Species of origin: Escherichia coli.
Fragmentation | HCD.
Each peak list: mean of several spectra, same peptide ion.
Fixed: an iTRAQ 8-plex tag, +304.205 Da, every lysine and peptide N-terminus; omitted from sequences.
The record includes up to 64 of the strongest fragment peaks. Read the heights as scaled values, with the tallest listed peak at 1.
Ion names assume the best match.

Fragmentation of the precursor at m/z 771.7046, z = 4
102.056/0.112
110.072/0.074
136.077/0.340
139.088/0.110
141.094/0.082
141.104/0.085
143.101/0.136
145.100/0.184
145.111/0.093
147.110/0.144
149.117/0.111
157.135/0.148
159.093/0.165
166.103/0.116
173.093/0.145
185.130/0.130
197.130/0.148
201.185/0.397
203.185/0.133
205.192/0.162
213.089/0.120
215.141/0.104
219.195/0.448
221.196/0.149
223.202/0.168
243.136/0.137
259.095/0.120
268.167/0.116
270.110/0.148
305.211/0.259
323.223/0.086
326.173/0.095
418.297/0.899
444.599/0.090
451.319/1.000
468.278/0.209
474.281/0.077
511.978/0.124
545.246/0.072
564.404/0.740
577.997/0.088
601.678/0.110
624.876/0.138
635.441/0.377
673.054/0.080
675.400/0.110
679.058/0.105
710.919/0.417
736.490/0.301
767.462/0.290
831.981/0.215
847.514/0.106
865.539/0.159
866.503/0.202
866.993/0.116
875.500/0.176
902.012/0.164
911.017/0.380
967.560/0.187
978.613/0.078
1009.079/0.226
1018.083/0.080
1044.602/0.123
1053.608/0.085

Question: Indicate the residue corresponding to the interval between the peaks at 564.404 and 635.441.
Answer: Gap: 71.037 | Match: alanine (A) | Residue mass: 71.037

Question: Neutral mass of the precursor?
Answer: It is 3082.789 Da, since (m/z − 1.00728) × 4 gives that value.

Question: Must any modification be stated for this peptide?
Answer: No.

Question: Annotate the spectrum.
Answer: {"y1": 451.32, "y2": 564.40, "y3": 635.44, "y4": 736.49, "y5": 865.54, "y6": 978.61, "b1": 418.30, "b6^2": 624.88, "b7^2": 675.40, "b8^2": 710.92, "b9^2": 767.46, "b10^2": 831.98, "b11^2": 875.50, "b12^2": 911.02, "b13^2": 967.56, "b14^2": 1018.08, "b15^2": 1053.61, "y5-H2O": 847.51, "b11-NH3^2": 866.99, "b12-H2O^2": 902.01, "b14-H2O^2": 1009.08, "b15-H2O^2": 1044.60, "TA-CO internal": 145.10, "AI-CO internal": 157.14, "TA internal": 173.09, "AI internal": 185.13, "LT-H2O internal": 197.13, "LT internal": 215.14, "IE internal": 243.14, "immonium E": 102.06, "intact tag": 305.21}

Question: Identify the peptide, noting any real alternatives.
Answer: LPADDKTAIESALTALETALK (prob. 0.99)

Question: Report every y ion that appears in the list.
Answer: y1, y2, y3, y4, y5 and y6.